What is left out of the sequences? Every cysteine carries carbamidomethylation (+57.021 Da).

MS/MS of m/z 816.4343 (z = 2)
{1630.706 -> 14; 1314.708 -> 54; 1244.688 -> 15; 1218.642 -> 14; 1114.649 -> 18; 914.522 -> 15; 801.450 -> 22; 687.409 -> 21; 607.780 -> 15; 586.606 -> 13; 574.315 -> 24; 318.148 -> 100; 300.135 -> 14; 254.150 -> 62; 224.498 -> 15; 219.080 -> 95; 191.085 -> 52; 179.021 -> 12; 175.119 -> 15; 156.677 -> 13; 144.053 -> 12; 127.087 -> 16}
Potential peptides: {"M(ox)AVAESLLNLGAADIK": "90%"}
Molecular formula: C70H122N18O24S
Calculated monoisotopic mass: 1630.8600 Da
Precursor error: -3.7 ppm
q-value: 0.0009
Protein match: Phosphoribosylformylglycinamidine synthase (SMACR_03769, A0A8S8ZIR4)
Protein positions: 746-761
Taxon: Sordaria macrospora
Measured neutral mass: 1630.854 Da
Residues the ladder does not order: M1-A2, A4-E5, S6-L7, G11-K16
Peak annotations: 318.148 is b3, 219.080 is b2, 254.150 is b3-64, 1314.708 is y13, 191.085 is a2, 574.315 is y6, 801.450 is y8, 687.409 is y7, 1114.649 is y11, 914.522 is y9, 300.135 is b3-18

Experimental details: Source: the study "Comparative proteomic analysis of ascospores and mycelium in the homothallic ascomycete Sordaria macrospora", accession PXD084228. Organism: Sordaria macrospora. Digestion enzyme: trypsin. Peptides were fragmented with HCD and the spectra were recorded on Q Exactive HF.